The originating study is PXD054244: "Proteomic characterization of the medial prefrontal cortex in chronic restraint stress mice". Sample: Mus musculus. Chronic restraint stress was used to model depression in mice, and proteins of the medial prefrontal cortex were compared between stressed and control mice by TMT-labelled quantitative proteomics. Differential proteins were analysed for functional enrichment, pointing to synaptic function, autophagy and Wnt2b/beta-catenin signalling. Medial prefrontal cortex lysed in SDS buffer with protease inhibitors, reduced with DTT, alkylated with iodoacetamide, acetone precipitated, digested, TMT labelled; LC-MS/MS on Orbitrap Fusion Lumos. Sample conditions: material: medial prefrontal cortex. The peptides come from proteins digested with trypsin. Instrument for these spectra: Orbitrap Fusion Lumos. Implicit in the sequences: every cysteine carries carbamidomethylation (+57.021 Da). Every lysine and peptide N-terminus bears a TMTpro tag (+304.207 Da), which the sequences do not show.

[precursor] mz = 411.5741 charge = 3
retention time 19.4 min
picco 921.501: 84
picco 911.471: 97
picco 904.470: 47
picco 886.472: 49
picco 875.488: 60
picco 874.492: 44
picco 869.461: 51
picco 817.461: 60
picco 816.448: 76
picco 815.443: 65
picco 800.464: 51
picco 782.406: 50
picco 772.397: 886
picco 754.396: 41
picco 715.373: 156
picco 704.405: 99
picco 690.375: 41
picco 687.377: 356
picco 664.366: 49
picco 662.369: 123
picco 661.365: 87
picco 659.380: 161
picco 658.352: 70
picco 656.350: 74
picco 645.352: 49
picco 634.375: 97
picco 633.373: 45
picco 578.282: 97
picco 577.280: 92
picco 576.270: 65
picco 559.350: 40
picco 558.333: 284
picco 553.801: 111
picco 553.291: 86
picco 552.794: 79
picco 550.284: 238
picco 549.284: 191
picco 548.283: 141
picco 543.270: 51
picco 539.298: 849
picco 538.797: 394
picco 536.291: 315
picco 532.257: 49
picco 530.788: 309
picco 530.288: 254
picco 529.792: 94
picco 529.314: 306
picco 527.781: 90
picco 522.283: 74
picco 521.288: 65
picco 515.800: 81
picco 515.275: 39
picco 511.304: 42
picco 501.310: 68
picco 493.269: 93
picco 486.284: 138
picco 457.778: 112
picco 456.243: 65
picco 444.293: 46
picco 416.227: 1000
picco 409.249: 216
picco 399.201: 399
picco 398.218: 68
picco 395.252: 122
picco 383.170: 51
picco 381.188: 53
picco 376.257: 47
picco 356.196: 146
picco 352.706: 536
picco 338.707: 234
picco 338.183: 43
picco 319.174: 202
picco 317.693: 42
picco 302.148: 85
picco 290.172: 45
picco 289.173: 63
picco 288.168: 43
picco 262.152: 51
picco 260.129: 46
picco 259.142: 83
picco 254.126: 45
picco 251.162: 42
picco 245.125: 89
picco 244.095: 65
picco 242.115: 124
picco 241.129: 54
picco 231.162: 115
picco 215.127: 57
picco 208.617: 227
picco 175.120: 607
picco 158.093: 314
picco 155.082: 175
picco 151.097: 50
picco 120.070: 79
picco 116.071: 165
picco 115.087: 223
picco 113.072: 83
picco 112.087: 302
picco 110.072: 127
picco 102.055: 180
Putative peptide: RGGELPGSR (confidence 0.99)
Precursor error: +3.8 ppm; Backbone bonds with an ion: 8 of 8; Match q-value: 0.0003; Protein's organism: Mus musculus; Neutral mass: 1231.700 Da; Order not shown by the fragments: none
Matched peaks:
ion	m/z
y4	416.227
y8	772.397
y1	175.120
b4++	352.706
y4-NH3	399.201
b4-NH3	687.377
y1-NH3	158.093
y5	529.314
immonium R-NH3	112.087
b3-NH3	558.333
y4++	208.617
b5++	409.249
y3	319.174
immonium E	102.055
internal PG	155.082
y7	715.373
b7++	486.284
internal PGS	242.115
b1++	231.162
b6++	457.778
b4	704.405
y2-NH3	245.125
y3-NH3	302.148
y6	658.352
b2-NH3	501.310
y4-H2O	398.218
b8-NH3++	521.288
internal GGE	244.095
b5-NH3	800.464
y2	262.152
y5-H2O	511.304
b2-NH3++	251.162
y8-H2O	754.396